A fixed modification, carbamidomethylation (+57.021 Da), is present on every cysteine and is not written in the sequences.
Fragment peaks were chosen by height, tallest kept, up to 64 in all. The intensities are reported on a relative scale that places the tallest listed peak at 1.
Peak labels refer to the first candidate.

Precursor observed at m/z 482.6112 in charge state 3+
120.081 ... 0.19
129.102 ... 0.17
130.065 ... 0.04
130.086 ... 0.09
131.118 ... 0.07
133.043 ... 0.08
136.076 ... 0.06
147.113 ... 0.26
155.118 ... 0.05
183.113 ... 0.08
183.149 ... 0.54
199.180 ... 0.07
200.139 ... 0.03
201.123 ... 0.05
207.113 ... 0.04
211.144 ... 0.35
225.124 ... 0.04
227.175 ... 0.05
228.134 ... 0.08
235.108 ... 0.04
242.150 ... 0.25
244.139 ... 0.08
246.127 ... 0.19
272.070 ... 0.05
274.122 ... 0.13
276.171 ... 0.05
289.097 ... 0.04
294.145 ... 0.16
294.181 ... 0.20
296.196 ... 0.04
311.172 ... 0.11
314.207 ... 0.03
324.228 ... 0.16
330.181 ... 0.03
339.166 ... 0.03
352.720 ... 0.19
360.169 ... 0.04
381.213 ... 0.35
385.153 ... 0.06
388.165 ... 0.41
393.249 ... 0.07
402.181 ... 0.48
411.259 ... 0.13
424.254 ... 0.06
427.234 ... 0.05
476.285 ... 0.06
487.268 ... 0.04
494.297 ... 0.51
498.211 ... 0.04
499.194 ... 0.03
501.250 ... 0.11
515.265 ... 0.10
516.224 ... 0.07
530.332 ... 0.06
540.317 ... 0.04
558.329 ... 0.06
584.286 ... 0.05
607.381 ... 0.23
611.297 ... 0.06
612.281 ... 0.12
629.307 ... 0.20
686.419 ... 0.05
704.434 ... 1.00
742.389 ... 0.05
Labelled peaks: 147.113 = y1+, 294.181 = y2+, 381.213 = y3+, 494.297 = y4+, 607.381 = y5+, 704.434 = y6+, 352.720 = y6++, 242.150 = b2+, 402.181 = b3+, 515.265 = b4+, 629.307 = b5+, 742.389 = b6+, 129.102 = y1-H2O+, 130.086 = y1-NH3+, 276.171 = y2-H2O+, 476.285 = y4-H2O+, 686.419 = y6-H2O+, 225.124 = b2-NH3+, 385.153 = b3-NH3+, 611.297 = b5-H2O+, 612.281 = b5-NH3+, 487.268 = a4+, 183.113 = int LS-H2O, 183.149 = int IP-CO, 199.180 = int IL-CO, 200.139 = int LN-CO, 201.123 = int LS, 207.113 = int SF-CO, 211.144 = int IP, 227.175 = int IL, 228.134 = int LN, 235.108 = int SF, 246.127 = int CL-CO, 274.122 = int CL, 289.097 = int QC, 296.196 = int ILS-H2O, 314.207 = int ILS, 324.228 = int IPI, 388.165 = int CLN, 411.259 = int PILS, 501.250 = int CLNI, 516.224 = int QCLN, 558.329 = int PILSF, 120.081 = Imm-F, 133.043 = Imm-C(cam)
Best hit: LQCLNIPILSFK 99%
Modified residues: only the fixed ones | Elemental formula: C67H112N16O17S | Monoisotopic mass: 1444.8112 Da | Precursor mass error: +0.4 ppm | Backbone bonds with an ion: 10 of 11

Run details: Taxon: Dicentrarchus labrax. enzyme=trypsin. The experiment used Q Exactive as its mass spectrometer.